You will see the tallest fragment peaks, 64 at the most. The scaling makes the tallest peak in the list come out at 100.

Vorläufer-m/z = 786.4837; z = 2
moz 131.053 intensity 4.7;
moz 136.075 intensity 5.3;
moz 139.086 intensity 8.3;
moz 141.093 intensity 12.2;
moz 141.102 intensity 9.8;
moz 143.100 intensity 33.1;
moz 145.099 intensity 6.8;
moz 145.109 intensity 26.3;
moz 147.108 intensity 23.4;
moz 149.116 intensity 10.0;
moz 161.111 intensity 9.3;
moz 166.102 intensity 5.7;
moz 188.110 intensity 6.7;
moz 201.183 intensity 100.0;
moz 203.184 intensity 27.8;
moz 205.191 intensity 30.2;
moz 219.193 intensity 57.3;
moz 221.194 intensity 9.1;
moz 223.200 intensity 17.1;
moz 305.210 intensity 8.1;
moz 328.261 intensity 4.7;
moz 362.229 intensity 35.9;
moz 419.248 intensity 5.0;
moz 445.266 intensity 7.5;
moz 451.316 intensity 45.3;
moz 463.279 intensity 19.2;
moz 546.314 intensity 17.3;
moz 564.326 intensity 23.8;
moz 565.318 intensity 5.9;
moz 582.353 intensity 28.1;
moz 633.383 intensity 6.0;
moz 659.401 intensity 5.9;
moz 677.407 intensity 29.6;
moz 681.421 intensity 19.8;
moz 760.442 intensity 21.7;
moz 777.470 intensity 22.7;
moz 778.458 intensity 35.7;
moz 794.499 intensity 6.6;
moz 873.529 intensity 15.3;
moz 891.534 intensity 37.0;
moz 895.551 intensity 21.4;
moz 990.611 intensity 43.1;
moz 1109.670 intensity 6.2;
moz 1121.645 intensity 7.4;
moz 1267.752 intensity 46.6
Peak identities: cleaved tag = 305.210 | b1 = 362.229 | b2-18 = 445.266 | y1 = 451.316 | b2 = 463.279 | b3-18 = 546.314 | b3 = 564.326 | y2-17 = 565.318 | y2 = 582.353 | b4-18 = 659.401 | b4 = 677.407 | y3 = 681.421 | b5-18 = 760.442 | precursor-18^2+ = 777.470 | b5 = 778.458 | y4 = 794.499 | b6-18 = 873.529 | b6 = 891.534 | y5 = 895.551 | b7 = 990.611 | y7 = 1109.670 | b8 = 1121.645
Rank 1: [iTRAQ8plex]-GTTITLVMK[iTRAQ8plex] (99%)
Error: -3.1 ppm
Explained intensity: 50%
Stretches of unproven order: none

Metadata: Protease for the digest: trypsin. The mass spectrometer used for acquisition was Q Exactive.